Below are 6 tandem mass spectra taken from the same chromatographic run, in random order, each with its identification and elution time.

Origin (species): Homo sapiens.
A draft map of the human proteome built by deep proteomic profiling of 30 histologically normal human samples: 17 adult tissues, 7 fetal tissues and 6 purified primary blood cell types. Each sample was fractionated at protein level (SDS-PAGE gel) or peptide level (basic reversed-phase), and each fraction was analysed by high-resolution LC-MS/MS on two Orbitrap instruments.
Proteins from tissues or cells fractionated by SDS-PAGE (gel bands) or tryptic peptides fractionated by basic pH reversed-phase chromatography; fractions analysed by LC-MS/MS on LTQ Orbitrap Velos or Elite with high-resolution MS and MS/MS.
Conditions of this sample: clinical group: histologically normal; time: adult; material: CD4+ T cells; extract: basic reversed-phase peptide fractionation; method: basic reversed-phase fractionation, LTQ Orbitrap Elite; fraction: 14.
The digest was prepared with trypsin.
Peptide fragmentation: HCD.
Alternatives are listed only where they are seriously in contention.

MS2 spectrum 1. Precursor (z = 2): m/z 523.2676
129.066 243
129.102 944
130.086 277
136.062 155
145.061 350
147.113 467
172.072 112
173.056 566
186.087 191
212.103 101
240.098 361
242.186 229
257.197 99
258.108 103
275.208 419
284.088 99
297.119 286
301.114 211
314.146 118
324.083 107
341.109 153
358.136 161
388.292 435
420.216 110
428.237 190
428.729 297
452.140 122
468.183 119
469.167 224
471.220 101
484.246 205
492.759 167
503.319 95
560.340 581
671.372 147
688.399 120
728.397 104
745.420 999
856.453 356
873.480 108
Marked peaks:
y1 +K 147.11
y2 +K 275.21
y3 +L 388.29
y4 +D 503.32
y5 +G 560.34
y6 +Q 688.40
y7 +G 745.42
y8 +Q 873.48
b1 +[+43.0058]-E 173.06
b2 +Q 301.11
b3 +G 358.14
y1-H2O 129.10
y1-NH3 130.09
y2-H2O 257.20
y6-NH3 671.37
y7-NH3 728.40
y8-NH3 856.45
y8-H2O(2+) 428.24
y8-NH3(2+) 428.73
b2-NH3 284.09
b3-NH3 341.11
b4-H2O 468.18
b4-NH3 469.17
a1 145.06
internal QG 186.09
internal LK 242.19
internal QGQ 314.15
Sequence: [+43.0058]-EQGQGDLKK
Certainty: firm, 99%
RT: 11.4 min

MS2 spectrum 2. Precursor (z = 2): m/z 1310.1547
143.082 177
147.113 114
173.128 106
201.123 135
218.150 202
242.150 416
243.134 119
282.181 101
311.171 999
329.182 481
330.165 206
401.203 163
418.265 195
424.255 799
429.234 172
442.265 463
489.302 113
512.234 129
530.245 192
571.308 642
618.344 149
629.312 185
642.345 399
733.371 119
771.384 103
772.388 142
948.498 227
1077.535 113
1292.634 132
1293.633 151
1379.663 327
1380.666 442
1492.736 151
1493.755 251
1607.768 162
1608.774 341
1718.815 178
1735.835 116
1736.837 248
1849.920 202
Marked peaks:
y1 +K 147.11
y2 +A 218.15
y4 +SL 418.27
y5 +A 489.30
y6 +E 618.34
y7 +D 733.37
y9 +SK 948.50
y10 +E 1077.54
y12 +SQ 1292.63
y13 +S 1379.66
y14 +I 1492.74
y15 +D 1607.77
y16 +Q 1735.84
b1 +[+43.0058]-V 143.08
b2 +V 242.15
b3 +S 329.18
b4 +L 442.27
b5 +E 571.31
b6 +A 642.35
b7 +E 771.38
y2-NH3 201.12
y16-NH3 1718.82
b3-H2O 311.17
b4-H2O 424.26
internal LE 243.13
internal SLE 330.17
internal SLEA 401.20
internal VSLE 429.23
y12 iso1 1293.63
y13 iso1 1380.67
Sequence: [+43.0058]-VVSLEAELQDISSQESKDEASLAK
Certainty: firm, 99%
RT: 75.1 min

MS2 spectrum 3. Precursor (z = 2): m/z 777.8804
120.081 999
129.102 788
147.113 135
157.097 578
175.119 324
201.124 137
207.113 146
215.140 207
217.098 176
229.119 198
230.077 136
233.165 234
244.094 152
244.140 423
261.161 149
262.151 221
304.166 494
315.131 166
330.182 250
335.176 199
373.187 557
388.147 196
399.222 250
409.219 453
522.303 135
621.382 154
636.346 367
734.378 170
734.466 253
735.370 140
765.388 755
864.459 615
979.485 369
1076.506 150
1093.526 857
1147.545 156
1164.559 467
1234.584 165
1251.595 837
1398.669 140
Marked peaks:
y1 +R 175.12
y2 +S 262.15
y3 +F 409.22
y4 +I 522.30
y5 +N 636.35
y6 +E 765.39
y7 +V 864.46
y8 +D 979.49
y9 +N 1093.53
y10 +A 1164.56
y11 +S 1251.60
y12 +F 1398.67
b1 +[+43.0058]-L 157.10
b2 +F 304.17
y2-H2O 244.14
y9-NH3 1076.51
y10-NH3 1147.55
b3-H2O 373.19
a1 129.10
internal VE-CO 201.12
internal VE 229.12
internal ND 230.08
internal IF-CO 233.17
internal EN 244.09
internal IF 261.16
internal SAND 388.15
imm F 120.08
Sequence: [+43.0058]-LFSANDVENIFSR
Certainty: firm, 99%
RT: 78.0 min

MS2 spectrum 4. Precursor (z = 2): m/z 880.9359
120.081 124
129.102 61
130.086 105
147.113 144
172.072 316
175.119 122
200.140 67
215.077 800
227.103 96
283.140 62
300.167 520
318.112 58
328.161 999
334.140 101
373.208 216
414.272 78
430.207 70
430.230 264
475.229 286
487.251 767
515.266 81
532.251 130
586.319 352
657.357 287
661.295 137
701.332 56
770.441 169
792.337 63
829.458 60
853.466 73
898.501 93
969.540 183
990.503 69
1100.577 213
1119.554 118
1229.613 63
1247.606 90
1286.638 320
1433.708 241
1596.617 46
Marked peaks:
y1 +K 147.11
y3 +PE 373.21
y4 +G 430.23
y5 +G 487.25
y6 +V 586.32
y7 +A 657.36
y8 +L 770.44
y9 +Q 898.50
y10 +A 969.54
y11 +M 1100.58
y12 +E 1229.61
y13 +G 1286.64
y14 +F 1433.71
b2 +[+43.0058]-GN 215.08
b3 +L 328.16
b4 +F 475.23
b5 +G 532.25
b6 +E 661.30
b7 +M 792.34
y1-H2O 129.10
y1-NH3 130.09
a3 300.17
internal PE 227.10
internal GEM 318.11
internal FGE 334.14
imm F 120.08
Sequence: [+43.0058]-GNLFGEMAQLAVGGPEK
Certainty: firm, 99%
RT: 79.2 min

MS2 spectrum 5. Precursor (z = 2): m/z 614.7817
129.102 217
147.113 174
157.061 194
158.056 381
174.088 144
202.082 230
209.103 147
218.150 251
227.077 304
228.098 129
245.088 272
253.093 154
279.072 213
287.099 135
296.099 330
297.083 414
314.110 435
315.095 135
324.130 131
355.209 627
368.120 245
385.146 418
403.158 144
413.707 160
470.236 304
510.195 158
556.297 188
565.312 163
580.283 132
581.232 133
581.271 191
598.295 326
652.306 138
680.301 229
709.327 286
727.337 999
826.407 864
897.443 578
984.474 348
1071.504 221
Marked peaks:
y1 +K 147.11
y2 +A 218.15
y3 +H 355.21
y4 +D 470.24
y5 +Q 598.30
y6 +E 727.34
y7 +V 826.41
y7(2+) 413.71
y8 +A 897.44
y9 +S 984.47
y10 +S 1071.50
b1 +[+43.0058]-N 158.06
b2 +S 245.09
b4 +SA 403.16
y1-H2O 129.10
y5-H2O 580.28
y5-NH3 581.27
y6-H2O 709.33
b2-H2O 227.08
b3-H2O 314.11
b3-NH3 315.10
b4-H2O 385.15
internal HA 209.10
internal DH 253.09
internal DHA 324.13
internal EQDH 510.20
Sequence: [+43.0058]-NSSAVEQDHAK
Certainty: firm, 99%
RT: 11.3 min

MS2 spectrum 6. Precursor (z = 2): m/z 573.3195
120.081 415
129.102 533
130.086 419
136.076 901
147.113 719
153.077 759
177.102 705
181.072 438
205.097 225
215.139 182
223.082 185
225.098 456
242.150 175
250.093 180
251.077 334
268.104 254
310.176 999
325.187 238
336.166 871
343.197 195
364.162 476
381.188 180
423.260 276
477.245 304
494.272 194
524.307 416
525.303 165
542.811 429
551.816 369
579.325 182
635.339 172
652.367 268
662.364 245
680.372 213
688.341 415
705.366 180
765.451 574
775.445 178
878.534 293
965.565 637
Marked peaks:
y1 +K 147.11
y2 +Y 310.18
y3 +L 423.26
y4 +T 524.31
y5 +Q 652.37
y6 +L 765.45
y7 +L 878.53
y8 +S 965.57
b1 +[+43.0058]-H 181.07
b2 +S 268.10
b3 +L 381.19
b4 +L 494.27
y1-H2O 129.10
y1-NH3 130.09
y5-NH3 635.34
b2-H2O 250.09
b6-H2O 705.37
a1 153.08
internal TL 215.14
internal LQ 242.15
internal LQT-H2O 325.19
internal LQT 343.20
imm Y 136.08
Sequence: [+43.0058]-HSLLQTLYK
Certainty: firm, 99%
RT: 55.5 min